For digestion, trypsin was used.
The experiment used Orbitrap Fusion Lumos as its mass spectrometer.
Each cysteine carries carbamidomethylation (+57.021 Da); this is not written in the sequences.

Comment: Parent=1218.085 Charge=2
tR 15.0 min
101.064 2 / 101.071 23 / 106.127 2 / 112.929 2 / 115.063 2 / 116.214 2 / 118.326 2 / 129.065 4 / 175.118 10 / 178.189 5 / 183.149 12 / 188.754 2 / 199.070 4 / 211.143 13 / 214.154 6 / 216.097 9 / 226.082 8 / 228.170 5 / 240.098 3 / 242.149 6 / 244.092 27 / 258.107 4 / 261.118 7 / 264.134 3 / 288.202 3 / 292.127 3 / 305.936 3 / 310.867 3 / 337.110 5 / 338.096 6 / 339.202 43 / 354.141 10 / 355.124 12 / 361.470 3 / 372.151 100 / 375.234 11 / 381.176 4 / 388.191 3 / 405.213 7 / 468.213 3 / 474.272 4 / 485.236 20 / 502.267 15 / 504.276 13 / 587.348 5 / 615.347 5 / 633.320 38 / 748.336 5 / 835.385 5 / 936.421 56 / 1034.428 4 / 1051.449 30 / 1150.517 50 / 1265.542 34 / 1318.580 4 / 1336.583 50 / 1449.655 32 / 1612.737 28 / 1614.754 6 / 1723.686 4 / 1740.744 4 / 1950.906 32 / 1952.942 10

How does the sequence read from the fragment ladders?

The precursor is at m/z 1218.085, its charge is 2+, and its neutral mass is 2434.155 Da.

Start at 19.018 (water plus a proton) and follow the y series from the C-terminus:
y1 175.118: +156.100 = R
y2 288.202: +113.084 = L/I
y3 375.234: +87.032 = S
y4 504.276: +129.042 = E
y5 633.320: +129.044 = E
y6 748.336: +115.016 = D
y7 835.385: +87.049 = S
y8 936.421: +101.036 = T
y9 1051.449: +115.028 = D
y10 1150.517: +99.068 = V
y11 1265.542: +115.025 = D
y12 1336.583: +71.041 = A
y13 1449.655: +113.072 = L/I
y14 1612.737: +163.082 = Y
Step from the final y ion to the whole peptide (MH+): 822.43 = a stretch of undetermined residues

The b ladder begins at 1.007 (a proton) and is read from the N-terminus:
b2 244.092: +243.085 = a gap (could be D + Q, or E + N, or G + W, in either order)
b3 372.151: +128.059 = Q
b4 485.236: +113.085 = L/I

b 485.236 plus y 1612.737 differs from the neutral mass plus two protons by 338.20 = a stretch of undetermined residues

Sequence with mass gaps: {243.085}QL{338.20}YLADVDTSDEESLR. L stands for leucine or isoleucine, which have the same mass.

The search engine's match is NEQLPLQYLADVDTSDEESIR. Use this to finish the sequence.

NE accounts for the 243.085 gap (calc. 243.086).
PLQ accounts for the 338.20 gap (calc. 338.195).
Total: 2434.150 Da calculated, 2434.155 Da from the precursor.

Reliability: almost certain, 99%
Labelled peaks: [(175.118, "y1"), (288.202, "y2"), (375.234, "y3"), (504.276, "y4"), (633.320, "y5"), (748.336, "y6"), (835.385, "y7"), (936.421, "y8"), (1051.449, "y9"), (1150.517, "y10"), (1265.542, "y11"), (1336.583, "y12"), (1449.655, "y13"), (1612.737, "y14"), (1950.906, "y17"), (244.092, "b2"), (372.151, "b3"), (485.236, "b4"), (1034.428, "y9-17"), (1318.580, "y12-18"), (226.082, "b2-18"), (354.141, "b3-18"), (355.124, "b3-17"), (468.213, "b4-17"), (216.097, "a2"), (183.149, "internal-LP-28"), (211.143, "internal-LP"), (214.154, "internal-QL-28"), (240.098, "internal-EQ-18"), (242.149, "internal-QL"), (258.107, "internal-EQ"), (264.134, "internal-QY-28"), (292.127, "internal-QY"), (339.202, "internal-QLP"), (405.213, "internal-LQY"), (502.267, "internal-PLQY"), (615.347, "internal-PLQYL"), (101.071, "imm Q")]